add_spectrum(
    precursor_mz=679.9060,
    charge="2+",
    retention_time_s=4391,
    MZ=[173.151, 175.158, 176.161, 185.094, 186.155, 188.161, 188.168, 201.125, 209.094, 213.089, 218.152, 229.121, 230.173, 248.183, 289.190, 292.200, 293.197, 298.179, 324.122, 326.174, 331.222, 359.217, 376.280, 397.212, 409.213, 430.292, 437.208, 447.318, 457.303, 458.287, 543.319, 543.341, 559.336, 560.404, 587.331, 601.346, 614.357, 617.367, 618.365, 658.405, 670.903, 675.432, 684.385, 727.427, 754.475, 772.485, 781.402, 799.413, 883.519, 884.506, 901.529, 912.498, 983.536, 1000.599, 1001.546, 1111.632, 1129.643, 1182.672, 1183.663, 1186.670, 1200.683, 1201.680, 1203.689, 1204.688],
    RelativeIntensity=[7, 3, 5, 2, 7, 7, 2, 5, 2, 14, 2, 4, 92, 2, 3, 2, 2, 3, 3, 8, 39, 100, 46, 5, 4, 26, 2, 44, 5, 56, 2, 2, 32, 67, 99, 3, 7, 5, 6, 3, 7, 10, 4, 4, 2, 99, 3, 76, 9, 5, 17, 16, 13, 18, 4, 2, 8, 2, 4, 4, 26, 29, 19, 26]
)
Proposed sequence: [TMT6plex]-EVEPDIAK[TMT6plex] (confidence 99%)
Modifications: a TMT 6/10/11-plex tag on the N-terminus and a TMT 6/10/11-plex tag on K8
Formula: C55[13C]8H105N11[15N]2O19
Bond coverage: 7 of 7
Ions assigned: y1+ at 376.28, y2+ at 447.32, y3+ at 560.40, y4+ at 675.43, y5+ at 772.49, y6+ at 901.53, y7+ at 1000.60, b1+ at 359.22, b2+ at 458.29, b3+ at 587.33, b4+ at 684.39, b5+ at 799.41, b6+ at 912.50, b7+ at 983.54, y4-NH3+ at 658.41, y5-H2O+ at 754.48, y6-H2O+ at 883.52, y6-NH3+ at 884.51, b5-H2O+ at 781.40, a1+ at 331.22, a2+ at 430.29, a3+ at 559.34, prec-H2O++ at 670.90, int PD-CO at 185.09, int VE-CO at 201.13, int PD at 213.09, int VE at 229.12, int VEP at 326.17, int PDIA at 397.21, tag ion at 230.17

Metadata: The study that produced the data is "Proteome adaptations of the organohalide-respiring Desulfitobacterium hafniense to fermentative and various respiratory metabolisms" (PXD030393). Sample species: Desulfitobacterium hafniense DCB-2. Recorded for this sample: strain: DCB-2; material: cells; extract: OFF-Gel peptide fraction; fraction: 01. Protein cleavage by trypsin. The mass spectrometer used was Orbitrap Fusion Lumos, with HCD as the fragmentation method.